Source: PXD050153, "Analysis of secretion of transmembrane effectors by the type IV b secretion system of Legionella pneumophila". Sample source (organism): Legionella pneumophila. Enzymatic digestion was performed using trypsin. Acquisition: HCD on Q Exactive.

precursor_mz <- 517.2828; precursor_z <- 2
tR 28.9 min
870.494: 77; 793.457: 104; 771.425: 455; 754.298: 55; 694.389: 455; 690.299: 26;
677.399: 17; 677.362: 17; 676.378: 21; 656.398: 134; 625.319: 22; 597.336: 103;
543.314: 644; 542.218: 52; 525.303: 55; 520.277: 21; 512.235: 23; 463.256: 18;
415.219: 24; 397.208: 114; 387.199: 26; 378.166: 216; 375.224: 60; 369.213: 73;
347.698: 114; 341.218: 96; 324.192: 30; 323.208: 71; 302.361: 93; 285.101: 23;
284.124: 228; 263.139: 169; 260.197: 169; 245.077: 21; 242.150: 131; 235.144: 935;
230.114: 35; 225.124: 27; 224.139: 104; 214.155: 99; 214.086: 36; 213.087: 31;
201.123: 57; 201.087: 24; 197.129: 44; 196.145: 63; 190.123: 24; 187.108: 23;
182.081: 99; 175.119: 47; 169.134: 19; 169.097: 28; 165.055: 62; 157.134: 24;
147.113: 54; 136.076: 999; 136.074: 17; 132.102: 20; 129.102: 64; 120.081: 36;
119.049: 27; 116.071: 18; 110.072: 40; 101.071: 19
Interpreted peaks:
| m/z | ion |
|---|---|
| 147.113 | y1 +K |
| 260.197 | y2 +L |
| 375.224 | y3 +D |
| 543.314 | y5 +PA |
| 656.398 | y6 +I |
| 771.425 | y7 +D |
| 870.494 | y8 +V |
| 263.139 | b2 +YV |
| 378.166 | b3 +D |
| 129.102 | y1-H2O |
| 525.303 | y5-H2O |
| 235.144 | a2 |
| 169.097 | int PA |
| 284.124 | int PAD |
| 397.208 | int DIPA |
| 136.076 | Imm-Y |
Best candidate: YVDIPADLK - 99%
Modifications: none; Theoretical neutral mass: 1032.5492 Da; Protein match: Elongation factor G (fusA, Q5ZYP6); Protein positions: 202-210; Taxon: Legionella pneumophila; Measured neutral mass: 1032.551 Da; Residues the ladder does not order: P5-A6